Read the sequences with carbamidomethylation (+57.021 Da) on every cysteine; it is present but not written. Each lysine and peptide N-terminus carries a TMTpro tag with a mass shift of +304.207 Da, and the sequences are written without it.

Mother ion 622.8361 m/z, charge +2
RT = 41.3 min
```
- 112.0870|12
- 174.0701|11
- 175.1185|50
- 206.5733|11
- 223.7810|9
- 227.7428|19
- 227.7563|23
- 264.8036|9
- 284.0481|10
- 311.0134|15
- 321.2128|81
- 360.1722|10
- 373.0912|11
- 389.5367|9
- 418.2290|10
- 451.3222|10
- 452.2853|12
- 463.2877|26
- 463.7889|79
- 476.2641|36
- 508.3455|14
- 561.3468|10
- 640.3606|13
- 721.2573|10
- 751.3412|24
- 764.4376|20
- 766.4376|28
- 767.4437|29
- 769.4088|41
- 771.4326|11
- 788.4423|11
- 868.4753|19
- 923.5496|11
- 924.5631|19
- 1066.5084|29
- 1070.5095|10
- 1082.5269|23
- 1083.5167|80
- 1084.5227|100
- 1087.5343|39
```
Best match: FTSEVAMR (confidence 95%)
Theoretical neutral mass: 1243.6555 Da
Source protein: Sacsin (SACS, Q9NZJ4)
Residues: 4552-4559
Stretches of unproven order: T2-S3, A6-M7
Peaks accounted for:
m/z 112.0870: immonium R-17
m/z 175.1185: y1
m/z 360.1722: y3-17
m/z 452.2853: b1
m/z 476.2641: y4
m/z 640.3606: b3
m/z 769.4088: b4
m/z 868.4753: b5

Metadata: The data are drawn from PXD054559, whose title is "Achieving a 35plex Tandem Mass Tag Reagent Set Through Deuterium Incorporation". Sample from Homo sapiens. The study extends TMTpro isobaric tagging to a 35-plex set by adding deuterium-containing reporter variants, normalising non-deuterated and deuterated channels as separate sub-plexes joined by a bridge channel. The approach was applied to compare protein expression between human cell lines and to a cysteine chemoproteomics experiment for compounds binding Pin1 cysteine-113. Digest: trypsin. Fragmentation by HCD.